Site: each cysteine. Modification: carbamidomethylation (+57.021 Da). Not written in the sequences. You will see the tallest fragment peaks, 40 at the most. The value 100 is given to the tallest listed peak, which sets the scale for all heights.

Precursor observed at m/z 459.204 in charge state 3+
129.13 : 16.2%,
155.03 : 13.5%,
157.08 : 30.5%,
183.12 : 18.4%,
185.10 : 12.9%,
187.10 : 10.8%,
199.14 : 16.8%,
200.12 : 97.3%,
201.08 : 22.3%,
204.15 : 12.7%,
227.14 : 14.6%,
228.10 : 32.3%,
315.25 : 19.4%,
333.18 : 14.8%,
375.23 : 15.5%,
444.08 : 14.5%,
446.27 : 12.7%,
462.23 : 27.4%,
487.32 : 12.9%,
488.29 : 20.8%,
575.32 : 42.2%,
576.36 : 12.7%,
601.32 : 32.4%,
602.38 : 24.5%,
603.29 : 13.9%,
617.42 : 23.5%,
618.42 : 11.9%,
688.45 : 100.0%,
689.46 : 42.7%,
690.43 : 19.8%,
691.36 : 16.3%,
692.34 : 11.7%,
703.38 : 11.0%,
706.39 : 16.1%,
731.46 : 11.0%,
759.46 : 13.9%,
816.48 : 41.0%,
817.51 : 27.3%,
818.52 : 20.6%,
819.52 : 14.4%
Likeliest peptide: QCNREACGPAGR [90%]
PTMs: only the fixed ones; Elemental formula: C51H86N22O19S2; Theoretical neutral mass: 1374.5881 Da; Matched intensity: 26%; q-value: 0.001; Observed mass: 1374.590 Da
Fragment ions:
617.42: y(6)
487.32: y(9)^2
759.46: b(6)
601.32: b(11)^2
157.08: y(1)-H2O
375.23: a(3)
688.45: y(7) or b(5)
618.42: y(6) 13C

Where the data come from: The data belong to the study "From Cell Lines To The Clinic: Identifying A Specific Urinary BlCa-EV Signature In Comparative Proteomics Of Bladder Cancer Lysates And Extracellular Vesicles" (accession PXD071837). Taxon: Homo sapiens. The protease used was trypsin. Which instrument and fragmentation? Orbitrap Eclipse and HCD. Fragments were measured at unit resolution, so match them within 0.5 m/z.